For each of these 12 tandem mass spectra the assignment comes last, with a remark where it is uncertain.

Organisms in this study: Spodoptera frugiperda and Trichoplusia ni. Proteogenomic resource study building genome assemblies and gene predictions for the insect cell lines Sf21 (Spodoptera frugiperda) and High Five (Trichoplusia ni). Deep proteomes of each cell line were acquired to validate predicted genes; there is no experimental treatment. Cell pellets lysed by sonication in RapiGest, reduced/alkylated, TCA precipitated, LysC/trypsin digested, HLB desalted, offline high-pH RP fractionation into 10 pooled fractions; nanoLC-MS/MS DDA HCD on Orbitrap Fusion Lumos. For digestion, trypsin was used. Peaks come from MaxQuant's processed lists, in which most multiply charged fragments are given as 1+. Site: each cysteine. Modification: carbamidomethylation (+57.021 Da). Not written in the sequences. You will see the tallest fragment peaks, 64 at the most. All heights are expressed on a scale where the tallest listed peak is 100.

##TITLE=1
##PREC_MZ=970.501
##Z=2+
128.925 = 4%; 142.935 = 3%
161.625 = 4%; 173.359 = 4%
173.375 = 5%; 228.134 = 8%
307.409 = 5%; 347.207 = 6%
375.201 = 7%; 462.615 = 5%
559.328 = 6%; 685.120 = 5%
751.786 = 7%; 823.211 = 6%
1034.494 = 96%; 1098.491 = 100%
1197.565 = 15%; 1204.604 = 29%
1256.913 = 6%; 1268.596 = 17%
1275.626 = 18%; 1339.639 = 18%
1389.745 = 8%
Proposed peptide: IGGLFLAAVPGEFTTM(ox)SGR 90%
Mods: oxidation on M16; Cleavages seen: 5 of 18; Taxon: Trichoplusia ni
Fragment matches: 228.13 = b(3), 375.20 = int(GGLF), 1034.49 = y(10)-CH4SO, 1098.49 = y(10), 1197.57 = y(11), 1204.60 = y(12)-CH4SO, 1268.60 = y(12), 1339.64 = y(13)

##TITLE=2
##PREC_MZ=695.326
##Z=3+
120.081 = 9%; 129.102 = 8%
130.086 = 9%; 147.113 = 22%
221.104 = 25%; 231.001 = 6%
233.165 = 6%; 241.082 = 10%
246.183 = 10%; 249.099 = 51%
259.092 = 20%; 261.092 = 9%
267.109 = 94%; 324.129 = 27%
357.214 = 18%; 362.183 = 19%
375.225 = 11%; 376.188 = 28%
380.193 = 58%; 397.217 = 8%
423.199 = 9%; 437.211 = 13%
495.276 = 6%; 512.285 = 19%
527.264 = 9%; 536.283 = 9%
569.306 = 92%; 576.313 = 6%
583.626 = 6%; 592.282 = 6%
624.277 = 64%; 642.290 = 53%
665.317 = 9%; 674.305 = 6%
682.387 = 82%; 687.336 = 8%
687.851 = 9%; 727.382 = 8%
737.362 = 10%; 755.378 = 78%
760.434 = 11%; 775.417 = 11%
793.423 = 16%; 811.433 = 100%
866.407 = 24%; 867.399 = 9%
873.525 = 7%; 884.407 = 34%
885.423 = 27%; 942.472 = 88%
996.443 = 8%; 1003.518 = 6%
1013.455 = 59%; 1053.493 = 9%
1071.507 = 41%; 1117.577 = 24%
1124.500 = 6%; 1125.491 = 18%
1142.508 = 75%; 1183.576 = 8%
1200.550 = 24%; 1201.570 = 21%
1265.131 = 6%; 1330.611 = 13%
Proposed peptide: EHLFDLEEEMEIGHEVK 99%
Mods: none; Cleavages seen: 15 of 16; Taxon: Trichoplusia ni
Fragment matches: 120.08 = Imm-F, 129.10 = y(1)-H2O, 130.09 = y(1)-NH3, 147.11 = y(1), 241.08 = int(EE-H2O), 246.18 = y(2), 249.10 = b(2)-H2O, 259.09 = int(EE), 261.09 = int(EM), 267.11 = b(2), 324.13 = int(GHE), 357.21 = y(3)-H2O, 362.18 = b(3)-H2O, 375.23 = y(3), 376.19 = int(LFD), 380.19 = b(3), 397.22 = y(7)-H2O^2, 423.20 = int(GHEV), 512.29 = y(4), 527.26 = b(4), 569.31 = y(5), 624.28 = b(5)-H2O, 642.29 = b(5), 682.39 = y(6), 727.38 = a(6), 737.36 = b(6)-H2O, 755.38 = b(6), 793.42 = y(7)-H2O, 811.43 = y(7), 866.41 = b(7)-H2O, 884.41 = b(7), 942.47 = y(8), 1013.46 = b(8), 1053.49 = y(9)-H2O, 1071.51 = y(9), 1124.50 = b(9)-H2O, 1142.51 = b(9), 1200.55 = y(10)

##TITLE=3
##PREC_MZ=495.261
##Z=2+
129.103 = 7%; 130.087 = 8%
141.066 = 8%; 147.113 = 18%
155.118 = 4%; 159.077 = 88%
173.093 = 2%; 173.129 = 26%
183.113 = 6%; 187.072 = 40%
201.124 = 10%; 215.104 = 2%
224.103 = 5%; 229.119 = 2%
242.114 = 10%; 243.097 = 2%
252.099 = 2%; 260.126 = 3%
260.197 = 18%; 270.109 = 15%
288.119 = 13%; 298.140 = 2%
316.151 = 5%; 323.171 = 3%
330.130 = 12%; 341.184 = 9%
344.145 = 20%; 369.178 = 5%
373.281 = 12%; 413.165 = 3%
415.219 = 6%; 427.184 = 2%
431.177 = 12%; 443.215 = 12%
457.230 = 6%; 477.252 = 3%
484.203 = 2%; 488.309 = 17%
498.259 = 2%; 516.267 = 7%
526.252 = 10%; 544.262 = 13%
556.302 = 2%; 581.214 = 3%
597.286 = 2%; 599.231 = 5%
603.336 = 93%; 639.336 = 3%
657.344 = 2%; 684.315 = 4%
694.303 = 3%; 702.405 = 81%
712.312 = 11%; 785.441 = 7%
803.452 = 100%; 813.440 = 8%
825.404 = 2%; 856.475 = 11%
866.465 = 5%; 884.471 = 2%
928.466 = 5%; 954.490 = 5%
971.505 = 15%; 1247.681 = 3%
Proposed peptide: DATVDDLIK 99%
Mods: none; Cleavages seen: 7 of 8
Fragment matches: 129.10 = y(1)-H2O, 130.09 = y(1)-NH3, 147.11 = y(1), 159.08 = a(2), 173.09 = int(AT), 173.13 = int(TV-CO), 183.11 = int(TV-H2O), 187.07 = b(2), 201.12 = int(TV), 215.10 = int(VD), 229.12 = int(DL), 260.13 = a(3), 260.20 = y(2), 270.11 = b(3)-H2O, 288.12 = b(3), 298.14 = int(TVD-H2O), 316.15 = int(TVD), 330.13 = int(VDD), 344.15 = int(DDL), 369.18 = b(4)-H2O, 373.28 = y(3), 431.18 = int(TVDD), 443.22 = int(VDDL), 457.23 = int(DDLI), 484.20 = b(5)-H2O, 488.31 = y(4), 599.23 = b(6)-H2O, 603.34 = y(5), 702.41 = y(6), 712.31 = b(7)-H2O, 785.44 = y(7)-H2O, 803.45 = y(7), 825.40 = b(8)-H2O, 856.48 = y(8)-H2O

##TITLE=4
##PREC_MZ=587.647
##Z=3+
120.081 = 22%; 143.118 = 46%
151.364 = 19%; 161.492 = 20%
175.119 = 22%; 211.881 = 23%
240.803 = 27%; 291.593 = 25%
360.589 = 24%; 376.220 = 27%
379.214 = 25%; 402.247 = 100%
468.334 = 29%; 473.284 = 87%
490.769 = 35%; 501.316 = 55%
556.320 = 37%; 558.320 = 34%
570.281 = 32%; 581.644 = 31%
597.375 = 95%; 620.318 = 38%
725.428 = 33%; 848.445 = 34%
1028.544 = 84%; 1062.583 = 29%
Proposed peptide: RVVLEQSTDLM(ox)AGGLR 99%
Mods: oxidation on M11; Cleavages seen: 9 of 15; Taxon: Trichoplusia ni
Fragment matches: 120.08 = b(2)-NH3^2, 175.12 = y(1), 402.25 = y(4), 468.33 = b(4), 473.28 = y(5), 556.32 = y(6)-CH4SO, 581.64 = precursor-H2O^3, 597.38 = b(5), 620.32 = y(6), 725.43 = b(6), 848.45 = y(8), 1028.54 = b(9)

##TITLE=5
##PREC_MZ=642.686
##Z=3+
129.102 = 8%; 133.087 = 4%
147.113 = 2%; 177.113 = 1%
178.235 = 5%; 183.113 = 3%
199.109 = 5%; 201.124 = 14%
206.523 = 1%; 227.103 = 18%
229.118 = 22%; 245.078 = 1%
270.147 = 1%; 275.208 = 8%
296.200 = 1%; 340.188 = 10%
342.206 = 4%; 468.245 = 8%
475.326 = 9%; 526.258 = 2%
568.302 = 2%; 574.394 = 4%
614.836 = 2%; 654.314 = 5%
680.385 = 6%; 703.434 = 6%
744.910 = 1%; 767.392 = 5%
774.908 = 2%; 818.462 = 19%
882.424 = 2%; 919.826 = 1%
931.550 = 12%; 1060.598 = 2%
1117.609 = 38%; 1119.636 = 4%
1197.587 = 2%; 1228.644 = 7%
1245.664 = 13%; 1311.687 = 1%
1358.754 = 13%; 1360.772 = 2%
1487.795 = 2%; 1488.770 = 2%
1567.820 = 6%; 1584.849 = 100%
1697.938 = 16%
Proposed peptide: LDLPELQGEIDEVSIKK 99%
Mods: none; Cleavages seen: 14 of 16
Fragment matches: 129.10 = y(1)-H2O, 147.11 = y(1), 199.11 = int(PE-CO), 201.12 = a(2), 227.10 = int(PE), 229.12 = b(2), 245.08 = int(DE), 275.21 = y(2), 340.19 = int(LPE), 342.21 = b(3), 468.25 = int(PELQ), 475.33 = y(4), 568.30 = b(5), 574.39 = y(5), 654.31 = int(PELQGE), 703.43 = y(6), 818.46 = y(7), 931.55 = y(8), 1060.60 = y(9), 1117.61 = y(10), 1228.64 = y(11)-NH3, 1245.66 = y(11), 1358.75 = y(12), 1487.80 = y(13), 1567.82 = y(14)-NH3, 1584.85 = y(14), 1697.94 = y(15)

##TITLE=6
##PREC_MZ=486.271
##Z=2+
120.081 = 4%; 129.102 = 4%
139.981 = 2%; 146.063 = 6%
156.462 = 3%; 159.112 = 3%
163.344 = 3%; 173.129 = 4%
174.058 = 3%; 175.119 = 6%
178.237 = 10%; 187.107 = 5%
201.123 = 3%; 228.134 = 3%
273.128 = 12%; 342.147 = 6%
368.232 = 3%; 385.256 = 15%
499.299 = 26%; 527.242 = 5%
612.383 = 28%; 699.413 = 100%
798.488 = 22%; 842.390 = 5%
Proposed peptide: (ac)-MVSLNPIR 99%
Mods: acetylation on the N-terminus; Cleavages seen: 6 of 7
Fragment matches: 146.06 = a(1), 159.11 = int(VS-CO), 173.13 = int(SL-CO), 174.06 = b(1), 175.12 = y(1), 187.11 = int(VS), 201.12 = int(SL), 228.13 = int(LN), 273.13 = b(2), 342.15 = b(3)-H2O, 368.23 = y(3)-NH3, 385.26 = y(3), 499.30 = y(4), 612.38 = y(5), 699.41 = y(6), 798.49 = y(7)

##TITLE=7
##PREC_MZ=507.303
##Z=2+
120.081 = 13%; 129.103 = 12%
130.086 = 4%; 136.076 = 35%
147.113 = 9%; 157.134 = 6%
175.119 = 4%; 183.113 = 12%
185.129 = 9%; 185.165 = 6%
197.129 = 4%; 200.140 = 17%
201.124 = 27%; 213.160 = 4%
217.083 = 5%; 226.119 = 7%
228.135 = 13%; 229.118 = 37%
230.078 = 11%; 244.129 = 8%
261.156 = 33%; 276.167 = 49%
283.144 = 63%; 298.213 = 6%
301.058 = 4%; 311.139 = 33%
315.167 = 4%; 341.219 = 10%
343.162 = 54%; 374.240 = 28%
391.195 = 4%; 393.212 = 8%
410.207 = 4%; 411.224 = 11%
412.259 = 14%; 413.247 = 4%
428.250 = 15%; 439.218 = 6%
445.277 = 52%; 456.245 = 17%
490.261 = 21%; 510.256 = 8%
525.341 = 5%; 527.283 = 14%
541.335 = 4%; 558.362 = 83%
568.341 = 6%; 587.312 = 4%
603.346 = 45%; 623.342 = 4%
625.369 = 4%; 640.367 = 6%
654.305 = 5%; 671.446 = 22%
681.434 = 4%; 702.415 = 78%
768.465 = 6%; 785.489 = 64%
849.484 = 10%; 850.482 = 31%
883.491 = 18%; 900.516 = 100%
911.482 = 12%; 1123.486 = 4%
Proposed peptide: IDNILALNK 99%
Mods: none; Cleavages seen: 8 of 8; Taxon: Trichoplusia ni
Fragment matches: 129.10 = y(1)-H2O, 130.09 = y(1)-NH3, 147.11 = y(1), 157.13 = int(LA-CO), 185.13 = int(LA), 200.14 = int(NI-CO), 201.12 = a(2), 228.14 = int(NI), 229.12 = b(2), 230.08 = int(DN), 244.13 = y(2)-NH3, 261.16 = y(2), 298.21 = int(ILA), 315.17 = a(3), 341.22 = int(NIL), 343.16 = b(3), 374.24 = y(3), 412.26 = int(NILA), 428.25 = y(4)-NH3, 439.22 = b(4)-NH3, 445.28 = y(4), 456.25 = b(4), 541.34 = y(5)-NH3, 558.36 = y(5), 623.34 = b(6)-NH3, 640.37 = b(6), 671.45 = y(6), 768.47 = y(7)-NH3, 785.49 = y(7), 849.48 = b(8)-H2O, 883.49 = y(8)-NH3, 900.52 = y(8)

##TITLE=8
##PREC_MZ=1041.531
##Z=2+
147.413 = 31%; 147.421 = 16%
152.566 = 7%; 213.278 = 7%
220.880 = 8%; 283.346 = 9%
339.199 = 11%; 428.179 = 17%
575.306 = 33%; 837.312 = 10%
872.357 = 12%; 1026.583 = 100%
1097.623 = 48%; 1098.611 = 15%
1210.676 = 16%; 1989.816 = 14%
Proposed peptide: LEDSPSNEIAPQLIVDDVK 60%
Fragment matches: 428.18 = int(PSNE), 575.31 = y(5), 872.36 = b(8), 1026.58 = y(9), 1097.62 = y(10)

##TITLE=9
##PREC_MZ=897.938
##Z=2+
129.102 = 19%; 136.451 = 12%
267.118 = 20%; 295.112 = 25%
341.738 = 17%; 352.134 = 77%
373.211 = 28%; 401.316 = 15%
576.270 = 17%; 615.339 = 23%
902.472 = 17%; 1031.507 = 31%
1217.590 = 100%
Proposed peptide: MYGLLWETADGGKPEK 90%
Mods: none; Cleavages seen: 6 of 15
Fragment matches: 129.10 = y(1)-H2O, 267.12 = a(2), 295.11 = b(2), 352.13 = b(3), 373.21 = y(3), 902.47 = y(9), 1031.51 = y(10), 1217.59 = y(11)

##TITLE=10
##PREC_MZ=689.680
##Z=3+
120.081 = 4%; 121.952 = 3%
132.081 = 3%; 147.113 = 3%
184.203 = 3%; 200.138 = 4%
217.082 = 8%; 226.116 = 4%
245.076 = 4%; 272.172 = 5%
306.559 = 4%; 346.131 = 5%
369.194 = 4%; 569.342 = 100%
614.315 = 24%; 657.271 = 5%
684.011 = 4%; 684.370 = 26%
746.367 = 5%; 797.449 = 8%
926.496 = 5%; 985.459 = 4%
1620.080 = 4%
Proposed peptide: DEQKIPVDTDEIDPSLPR 90%
Mods: none; Cleavages seen: 7 of 17
Fragment matches: 217.08 = a(2), 245.08 = b(2), 272.17 = y(2), 569.34 = y(5), 614.32 = b(5), 657.27 = int(PVDTDE), 684.01 = precursor-NH3^3, 684.37 = y(6), 797.45 = y(7), 926.50 = y(8)

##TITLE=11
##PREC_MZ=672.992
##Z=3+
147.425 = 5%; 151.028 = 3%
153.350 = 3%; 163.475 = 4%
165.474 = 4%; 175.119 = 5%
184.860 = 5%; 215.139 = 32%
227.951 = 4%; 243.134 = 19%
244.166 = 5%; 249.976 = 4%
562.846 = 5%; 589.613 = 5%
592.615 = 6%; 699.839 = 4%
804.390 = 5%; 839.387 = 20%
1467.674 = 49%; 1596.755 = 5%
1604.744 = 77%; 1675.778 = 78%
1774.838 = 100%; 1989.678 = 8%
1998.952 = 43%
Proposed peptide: EIVAHYTRDESESPVER 90%
Mods: none; Cleavages seen: 5 of 16; Taxon: Trichoplusia ni
Fragment matches: 175.12 = y(1), 215.14 = a(2), 243.13 = b(2), 1467.67 = y(12), 1604.74 = y(13), 1675.78 = y(14), 1774.84 = y(15)

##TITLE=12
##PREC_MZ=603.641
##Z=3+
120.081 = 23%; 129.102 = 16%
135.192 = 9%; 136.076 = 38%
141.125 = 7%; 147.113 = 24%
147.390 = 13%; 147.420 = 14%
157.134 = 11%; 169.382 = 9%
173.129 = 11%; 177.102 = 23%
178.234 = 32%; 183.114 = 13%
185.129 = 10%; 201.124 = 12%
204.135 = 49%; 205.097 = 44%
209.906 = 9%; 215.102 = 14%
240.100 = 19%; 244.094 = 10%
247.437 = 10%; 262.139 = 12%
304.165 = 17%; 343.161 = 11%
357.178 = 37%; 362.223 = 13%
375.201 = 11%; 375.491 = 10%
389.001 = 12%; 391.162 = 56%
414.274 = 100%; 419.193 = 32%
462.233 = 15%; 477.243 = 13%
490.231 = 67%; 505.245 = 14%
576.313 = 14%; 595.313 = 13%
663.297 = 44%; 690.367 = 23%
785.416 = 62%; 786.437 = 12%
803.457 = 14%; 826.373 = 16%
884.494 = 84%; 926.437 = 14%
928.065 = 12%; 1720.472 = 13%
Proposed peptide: IDVGYDYVVDQQPIGK 90%
Mods: none; Cleavages seen: 7 of 15
Fragment matches: 129.10 = y(1)-H2O, 136.08 = Imm-Y, 147.11 = y(1), 201.12 = a(2), 204.14 = y(2), 343.16 = int(VDQ), 414.27 = y(4), 663.30 = b(6), 785.42 = y(7), 826.37 = b(7), 884.49 = y(8)